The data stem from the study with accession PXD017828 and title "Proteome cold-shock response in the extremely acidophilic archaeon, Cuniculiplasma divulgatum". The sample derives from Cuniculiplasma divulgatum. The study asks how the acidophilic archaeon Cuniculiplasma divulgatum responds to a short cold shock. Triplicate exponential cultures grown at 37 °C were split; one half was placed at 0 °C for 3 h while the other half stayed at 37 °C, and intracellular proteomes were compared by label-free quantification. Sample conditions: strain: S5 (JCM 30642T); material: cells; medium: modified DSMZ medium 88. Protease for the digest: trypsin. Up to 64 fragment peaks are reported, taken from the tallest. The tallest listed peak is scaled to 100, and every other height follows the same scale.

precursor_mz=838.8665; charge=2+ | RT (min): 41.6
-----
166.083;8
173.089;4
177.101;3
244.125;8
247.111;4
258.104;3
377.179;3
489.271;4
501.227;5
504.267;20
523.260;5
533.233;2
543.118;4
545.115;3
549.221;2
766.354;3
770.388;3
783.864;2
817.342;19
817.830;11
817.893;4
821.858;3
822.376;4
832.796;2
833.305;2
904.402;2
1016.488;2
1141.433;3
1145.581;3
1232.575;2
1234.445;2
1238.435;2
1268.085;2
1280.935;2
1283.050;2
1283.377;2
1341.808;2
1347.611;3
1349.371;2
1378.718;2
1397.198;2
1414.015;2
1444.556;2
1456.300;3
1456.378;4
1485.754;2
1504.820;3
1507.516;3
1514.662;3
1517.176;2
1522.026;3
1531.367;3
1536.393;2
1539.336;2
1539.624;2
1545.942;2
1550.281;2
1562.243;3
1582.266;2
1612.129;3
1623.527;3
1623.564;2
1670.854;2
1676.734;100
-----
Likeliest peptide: AEEDSENNEELIER
Probability: 60%
Annotation: 1016.488 y8 | 1232.575 y10 | 1347.611 y11 | 173.089 a2 | 1676.734 parent